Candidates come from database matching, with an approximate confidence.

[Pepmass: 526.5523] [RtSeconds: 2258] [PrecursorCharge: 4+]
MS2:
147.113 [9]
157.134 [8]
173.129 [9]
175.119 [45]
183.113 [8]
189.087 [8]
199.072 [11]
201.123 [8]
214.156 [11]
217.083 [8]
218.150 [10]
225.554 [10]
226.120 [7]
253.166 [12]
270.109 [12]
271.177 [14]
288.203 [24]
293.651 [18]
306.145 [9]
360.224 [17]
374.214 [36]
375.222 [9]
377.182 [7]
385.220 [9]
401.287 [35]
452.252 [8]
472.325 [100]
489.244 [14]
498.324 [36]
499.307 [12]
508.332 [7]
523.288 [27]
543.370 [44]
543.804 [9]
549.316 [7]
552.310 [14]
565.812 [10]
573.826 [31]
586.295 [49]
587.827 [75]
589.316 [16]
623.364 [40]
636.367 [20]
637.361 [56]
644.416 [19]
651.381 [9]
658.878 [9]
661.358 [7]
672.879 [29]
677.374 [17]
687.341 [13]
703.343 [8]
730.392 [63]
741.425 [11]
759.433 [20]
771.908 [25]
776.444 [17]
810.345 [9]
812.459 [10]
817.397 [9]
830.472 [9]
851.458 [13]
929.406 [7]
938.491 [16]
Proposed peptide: IRDRHPQVTAVADTAALIR
Confidence in the match: 0.99
Modified residues: none | Molecular formula: C90H155N31O27 | Monoisotopic mass: 2102.1709 Da | Precursor error: +4.4 ppm | Matched intensity: 52% | Neutral mass: 2102.180 Da | Residues whose order the peaks leave open: I1-D3, R4-Q7, V8-T9, T14-A15
Marked peaks:
y_4: 472.325
b_10++: 587.827
b_13++: 730.392
b_11++: 637.361
y_1: 175.119
y_3: 401.287
b_12++: 672.879
b_14-H2O++: 771.908
y_2: 288.203
y_7: 759.433
y_6: 644.416
y_2-NH3: 271.177
b_9++: 552.310
b_2-NH3: 253.166
int(DT-H2O): 199.072
y_7-H2O: 741.425
y_8-H2O: 812.459
int(VT-CO): 173.129
b_3: 385.220
y_8: 830.472
b_7++: 452.252
int(VT-H2O): 183.113
int(VT): 201.123
int(DT): 217.083
int(DT-CO): 189.087
int(PQ): 226.120
b_5-NH3: 661.358

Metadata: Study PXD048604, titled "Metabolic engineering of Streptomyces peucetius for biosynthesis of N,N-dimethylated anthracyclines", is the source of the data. The sample material stems from Streptomyces peucetius subsp. caesius. The protease used was trypsin. Fragmentation by HCD; spectra measured on Q Exactive HF.